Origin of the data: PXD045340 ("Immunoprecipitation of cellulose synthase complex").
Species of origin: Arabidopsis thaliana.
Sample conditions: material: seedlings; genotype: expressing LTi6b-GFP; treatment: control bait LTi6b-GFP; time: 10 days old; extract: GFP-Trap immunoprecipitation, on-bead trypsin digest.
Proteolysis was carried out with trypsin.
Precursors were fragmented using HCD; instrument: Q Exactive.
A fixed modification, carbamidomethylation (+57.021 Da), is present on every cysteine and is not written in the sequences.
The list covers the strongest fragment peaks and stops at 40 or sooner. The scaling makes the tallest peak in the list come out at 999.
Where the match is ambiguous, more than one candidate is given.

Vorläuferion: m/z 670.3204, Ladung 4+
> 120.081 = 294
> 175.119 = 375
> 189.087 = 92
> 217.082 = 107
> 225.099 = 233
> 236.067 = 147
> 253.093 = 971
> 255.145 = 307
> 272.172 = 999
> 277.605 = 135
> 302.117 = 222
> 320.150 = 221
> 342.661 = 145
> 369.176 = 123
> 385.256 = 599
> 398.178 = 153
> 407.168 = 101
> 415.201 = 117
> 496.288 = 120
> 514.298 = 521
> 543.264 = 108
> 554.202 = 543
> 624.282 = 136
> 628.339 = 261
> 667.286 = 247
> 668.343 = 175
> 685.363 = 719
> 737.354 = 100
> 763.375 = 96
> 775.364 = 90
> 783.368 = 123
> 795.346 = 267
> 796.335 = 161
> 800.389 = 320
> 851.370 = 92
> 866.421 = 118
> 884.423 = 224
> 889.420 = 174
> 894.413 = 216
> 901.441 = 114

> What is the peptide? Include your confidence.
DHPGM(+15.99)IQVFLGHSGGLDTDGNELPR
How sure: almost certain, 99%

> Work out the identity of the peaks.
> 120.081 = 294 immonium F
> 175.119 = 375 y1+
> 189.087 = 92 internal DT-CO
> 217.082 = 107 internal DT
> 225.099 = 233 a2+
> 236.067 = 147 none
> 253.093 = 971 b2+
> 255.145 = 307 y2-NH3+
> 272.172 = 999 y2+
> 277.605 = 135 b5++
> 302.117 = 222 internal PGM(+15.99)
> 320.150 = 221 none
> 342.661 = 145 none
> 369.176 = 123 none
> 385.256 = 599 y3+
> 398.178 = 153 b7++
> 407.168 = 101 b4+
> 415.201 = 117 internal PGM(+15.99)I
> 496.288 = 120 y4-H2O+
> 514.298 = 521 y4+
> 543.264 = 108 internal PGM(+15.99)IQ
> 554.202 = 543 b5+
> 624.282 = 136 none
> 628.339 = 261 y5+
> 667.286 = 247 b6+
> 668.343 = 175 y6-NH3+
> 685.363 = 719 y6+
> 737.354 = 100 none
> 763.375 = 96 none
> 775.364 = 90 b15++
> 783.368 = 123 y7-NH3+
> 795.346 = 267 b7+
> 796.335 = 161 none
> 800.389 = 320 y7+
> 851.370 = 92 none
> 866.421 = 118 a8+
> 884.423 = 224 none
> 889.420 = 174 b17++
> 894.413 = 216 b8+
> 901.441 = 114 y8+

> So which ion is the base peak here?
At m/z 272.172 the ion is y2+, which denotes the last 2 residues (PR), charge 1+.

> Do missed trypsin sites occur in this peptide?
No missed sites.

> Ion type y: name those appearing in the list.
y1, y2, y3, y4, y5, y6, y7 and y8.